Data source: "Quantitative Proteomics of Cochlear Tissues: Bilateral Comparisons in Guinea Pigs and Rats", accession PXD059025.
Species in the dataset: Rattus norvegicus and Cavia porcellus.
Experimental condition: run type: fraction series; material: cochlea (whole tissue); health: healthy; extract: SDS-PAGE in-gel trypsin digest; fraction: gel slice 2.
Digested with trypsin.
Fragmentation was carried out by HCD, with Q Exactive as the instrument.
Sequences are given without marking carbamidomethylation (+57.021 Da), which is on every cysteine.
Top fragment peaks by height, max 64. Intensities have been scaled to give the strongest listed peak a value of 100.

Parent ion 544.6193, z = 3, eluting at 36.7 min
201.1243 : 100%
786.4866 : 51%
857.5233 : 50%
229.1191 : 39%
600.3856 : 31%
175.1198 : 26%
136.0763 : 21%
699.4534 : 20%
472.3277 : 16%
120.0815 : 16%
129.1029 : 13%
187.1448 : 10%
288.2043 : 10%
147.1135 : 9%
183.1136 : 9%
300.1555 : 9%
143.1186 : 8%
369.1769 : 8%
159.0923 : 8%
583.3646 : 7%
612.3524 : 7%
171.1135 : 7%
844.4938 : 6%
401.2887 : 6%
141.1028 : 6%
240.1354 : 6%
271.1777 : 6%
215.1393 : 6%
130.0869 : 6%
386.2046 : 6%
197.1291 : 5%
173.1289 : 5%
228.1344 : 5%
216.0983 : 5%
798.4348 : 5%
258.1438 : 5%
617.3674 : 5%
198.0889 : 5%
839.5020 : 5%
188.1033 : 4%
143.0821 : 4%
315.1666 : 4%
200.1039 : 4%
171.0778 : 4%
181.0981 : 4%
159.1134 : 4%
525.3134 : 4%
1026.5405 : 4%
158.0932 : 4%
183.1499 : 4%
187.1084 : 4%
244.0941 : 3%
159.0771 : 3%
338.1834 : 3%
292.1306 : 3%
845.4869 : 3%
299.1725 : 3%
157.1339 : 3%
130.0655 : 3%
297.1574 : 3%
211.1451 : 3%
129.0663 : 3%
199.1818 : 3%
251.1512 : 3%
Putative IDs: {"NTVYQDLWSHLQK": "90%"}
PTMs: none
Formula: C74H110N20O22
Share of listed intensity explained: 16%
Cleavages seen: 7 of 12
Protein: Aminopeptidase (ANPEP, H0UYQ6)
Residues: 510-522
Marked peaks: 136.0763 (imm. Y); 129.1029 (y1-18); 147.1135 (y1); 159.0923 (imm. W); 612.3524 (y5); 130.0869 (y1-17); 216.0983 (b2); 798.4348 (y6); 258.1438 (y2-17); 198.0889 (b2-18); 188.1033 (a2); 315.1666 (b3); 525.3134 (y4); 1026.5405 (y8); 297.1574 (b3-18)